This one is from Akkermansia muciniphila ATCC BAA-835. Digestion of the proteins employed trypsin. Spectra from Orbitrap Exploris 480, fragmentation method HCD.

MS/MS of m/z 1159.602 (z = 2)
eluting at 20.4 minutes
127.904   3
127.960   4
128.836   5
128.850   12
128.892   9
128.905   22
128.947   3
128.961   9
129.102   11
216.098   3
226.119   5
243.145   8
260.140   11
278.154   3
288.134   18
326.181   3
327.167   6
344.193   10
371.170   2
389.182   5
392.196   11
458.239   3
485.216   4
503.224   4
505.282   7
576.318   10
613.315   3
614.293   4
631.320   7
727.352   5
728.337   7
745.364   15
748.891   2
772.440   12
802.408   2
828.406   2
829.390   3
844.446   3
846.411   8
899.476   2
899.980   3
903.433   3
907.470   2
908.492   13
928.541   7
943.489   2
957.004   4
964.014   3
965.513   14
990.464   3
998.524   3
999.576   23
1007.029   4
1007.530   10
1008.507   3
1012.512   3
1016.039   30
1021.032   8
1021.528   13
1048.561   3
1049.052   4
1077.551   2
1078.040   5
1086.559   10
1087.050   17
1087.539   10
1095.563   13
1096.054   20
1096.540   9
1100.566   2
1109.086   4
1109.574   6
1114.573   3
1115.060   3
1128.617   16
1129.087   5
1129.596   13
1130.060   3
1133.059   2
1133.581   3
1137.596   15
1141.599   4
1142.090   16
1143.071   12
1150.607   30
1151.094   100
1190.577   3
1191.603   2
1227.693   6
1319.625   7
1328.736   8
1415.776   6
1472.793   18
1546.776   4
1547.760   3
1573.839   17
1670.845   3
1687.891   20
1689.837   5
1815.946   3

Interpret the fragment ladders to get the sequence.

Neutral precursor mass: 2317.189 Da, from m/z 1159.602 at charge 2+.

y-ion ladder, read starting at the C-terminus, from H2O plus a proton (19.018):
y2 278.154: +259.136 = a gap that could be K + M
y3 392.196: +114.042 = N
y4 505.282: +113.086 = L/I
y5 576.318: +71.036 = A
y7 772.440: +196.122 = a gap that could be P + V
y8 928.541: +156.101 = R
y9 999.576: +71.035 = A
y10 1128.617: +129.041 = E
y11 1227.693: +99.076 = V
y12 1328.736: +101.043 = T
y13 1415.776: +87.040 = S
y14 1472.793: +57.017 = G
y15 1573.839: +101.046 = T
y16 1687.891: +114.052 = N
Subtract the last y ion from the whole peptide (MH+): 630.31 = an unassigned stretch

b ladder as read from the N-terminus, with a proton (1.007) as the base:
b2 288.134: +287.127 = a gap that could be M + R, or T + W
b3 389.182: +101.048 = T
b4 503.224: +114.042 = N
b5 631.320: +128.096 = K
b6 745.364: +114.044 = N
b7 846.411: +101.047 = T
b8 903.433: +57.022 = G
b9 990.464: +87.031 = S
b11 1190.577: +200.113 = a gap that could be L/I + S, or T + V
b12 1319.625: +129.048 = E
b14 1546.776: +227.151 = a gap that could be A + R, or K + V

Partial sequence: (287.127 Da)TNKNTGSTVEAR(196.122 Da)ALN(259.136 Da). L stands for leucine or isoleucine, which have the same mass.

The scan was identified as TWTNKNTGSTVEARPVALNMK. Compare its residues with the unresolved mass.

287.127 = TW (calculated 287.127)
196.122 = PV (calculated 196.121)
259.136 = MK (calculated 259.135)
Peptide mass: 2317.185 Da (calculated).

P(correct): 0.99
Marked peaks: y1-H2O at 129.102, internal TN at 216.098, internal NK at 243.145, a2 at 260.140, y2 at 278.154, b2 at 288.134, internal TNK-H2O at 326.181, internal TNK at 344.193, b3-H2O at 371.170, b3 at 389.182, y3 at 392.196, internal TNKN at 458.239, b4-H2O at 485.216, b4 at 503.224, y4 at 505.282, y5 at 576.318, b5-H2O at 613.315, b5-NH3 at 614.293, b5 at 631.320, b6-H2O at 727.352, b6-NH3 at 728.337, b6 at 745.364, y7 at 772.440, b7-H2O at 828.406, b7-NH3 at 829.390, y16(2+) at 844.446, b7 at 846.411, y17-NH3(2+) at 899.980, b8 at 903.433, b17(2+) at 907.470, y17(2+) at 908.492, y8 at 928.541, y18-NH3(2+) at 957.004, b18(2+) at 964.014, y18(2+) at 965.513, b9 at 990.464, y9 at 999.576, y19-H2O(2+) at 1007.029, y19-NH3(2+) at 1007.530, b19-NH3(2+) at 1012.512, y19(2+) at 1016.039, b19(2+) at 1021.032, b19(2+) isotope at 1021.528, b20-H2O(2+) at 1077.551, b20-NH3(2+) at 1078.040, b20(2+) at 1086.559, y20-NH3(2+) at 1100.566, y20(2+) at 1109.086, y10 at 1128.617, p-H2O(2+) at 1150.607, p-NH3(2+) at 1151.094, b11 at 1190.577, y11 at 1227.693, b12 at 1319.625, y12 at 1328.736, y13 at 1415.776, y14 at 1472.793, b14 at 1546.776, y15 at 1573.839, y16-NH3 at 1670.845, y16 at 1687.891